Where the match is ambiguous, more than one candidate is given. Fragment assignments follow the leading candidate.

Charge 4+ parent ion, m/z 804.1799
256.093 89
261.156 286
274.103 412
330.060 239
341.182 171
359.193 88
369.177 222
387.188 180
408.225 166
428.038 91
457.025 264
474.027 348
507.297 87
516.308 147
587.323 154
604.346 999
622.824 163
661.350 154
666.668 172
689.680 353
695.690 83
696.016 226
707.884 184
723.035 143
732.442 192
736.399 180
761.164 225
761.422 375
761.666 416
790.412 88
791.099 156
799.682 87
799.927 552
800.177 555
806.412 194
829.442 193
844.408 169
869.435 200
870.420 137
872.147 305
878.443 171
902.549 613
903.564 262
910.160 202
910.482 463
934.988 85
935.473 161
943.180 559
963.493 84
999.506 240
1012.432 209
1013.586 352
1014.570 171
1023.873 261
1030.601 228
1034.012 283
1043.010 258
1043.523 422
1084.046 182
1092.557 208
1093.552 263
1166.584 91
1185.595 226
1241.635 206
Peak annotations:
256.09 → b3-18
261.16 → y2
274.10 → b3
359.19 → a4
369.18 → b4-18
387.19 → b4
408.23 → y3
507.30 → y4
587.32 → y5-17
604.35 → y5
666.67 → b18^3+
695.69 → b19^3+
732.44 → y6
761.16 → y27^4+
799.68 → precursor-18^4+
799.93 → precursor-17^4+
800.18 → precursor-17^4+ 13C
844.41 → b8
869.44 → b16-18^2+
878.44 → b16^2+
902.55 → y8
910.16 → y24^3+
934.99 → b17^2+
943.18 → y25^3+
999.51 → b18^2+
1013.59 → y9-17
1014.57 → y27^3+
1030.60 → y9
1034.01 → b19-18^2+
1043.01 → b19^2+
1084.05 → b20-17^2+
1092.56 → b20^2+
1241.64 → b23^2+
Top candidate: GDTIVDKDEFIRHGATIESVQGLKPVFNK (almost certain, 99%)
PTMs: none | Elemental formula: C143H229N39O45 | Calculated monoisotopic mass: 3212.6830 Da | Mass error: +2.3 ppm | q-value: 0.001 | Order not shown by the fragments: G1-D2, D6-D8, E9-T16, G22-L23, N28-K29

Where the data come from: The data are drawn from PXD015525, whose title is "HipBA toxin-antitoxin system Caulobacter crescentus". The sample was taken from Caulobacter vibrioides NA1000. Sample details: strain: NA1000; material: cells; genotype: wild type; time: exponential phase; medium: PYE; extract: SCX fraction, IMAC phosphopeptide enrichment. The protease here was trypsin. Note that the data were acquired on Q Exactive with HCD fragmentation.